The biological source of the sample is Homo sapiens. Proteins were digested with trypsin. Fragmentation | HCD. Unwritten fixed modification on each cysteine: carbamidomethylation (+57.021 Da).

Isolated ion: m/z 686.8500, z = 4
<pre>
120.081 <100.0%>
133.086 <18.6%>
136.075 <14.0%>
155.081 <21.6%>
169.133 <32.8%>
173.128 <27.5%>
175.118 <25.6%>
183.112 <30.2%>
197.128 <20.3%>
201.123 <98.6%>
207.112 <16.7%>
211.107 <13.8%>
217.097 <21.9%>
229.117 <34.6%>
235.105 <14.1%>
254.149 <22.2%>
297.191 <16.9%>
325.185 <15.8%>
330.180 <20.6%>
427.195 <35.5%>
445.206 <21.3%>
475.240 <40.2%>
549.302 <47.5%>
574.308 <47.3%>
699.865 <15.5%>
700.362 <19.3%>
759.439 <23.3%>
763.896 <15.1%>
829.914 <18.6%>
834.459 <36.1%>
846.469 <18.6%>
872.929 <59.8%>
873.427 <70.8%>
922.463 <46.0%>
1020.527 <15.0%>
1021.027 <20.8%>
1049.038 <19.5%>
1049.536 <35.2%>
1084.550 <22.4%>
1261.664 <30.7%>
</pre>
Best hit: EVFSLAGPVVSMAGHGEQLFIVYHR isolated at M+1
ID confidence: fairly high, 90%
Chemical formula: C126H191N33O34S; Monoisotopic mass: 2742.3952 Da; Explained intensity: 79%; Bond coverage: 13 of 24; Protein's organism: Homo sapiens
Ion assignments: 120.081 [imm. F], 201.123 [a2], 873.427 [y15^2 13C], 872.929 [y15^2], 574.308 [y4], 922.463 [y16^2], 475.240 [y3], 834.459 [y6], 1049.536 [y19^2 13C], 229.117 [b2], 169.133 [internal PV-CO], 1261.664 [y10], 175.118 [y1], 1084.550 [y20^2], 254.149 [internal GPV], 217.097 [internal FS-H2O], 155.081 [internal GP], 445.206 [b4-H2O], 1021.027 [y18^2 13C], 197.128 [internal PV], 1049.038 [y19^2], 700.362 [y11^2 13C], 207.112 [internal FS-CO], 325.185 [internal AGPV], 699.865 [y11^2], 763.896 [y13^2], 1020.527 [y18^2], 235.105 [internal FS], 136.075 [imm. Y], 211.107 [b2-H2O]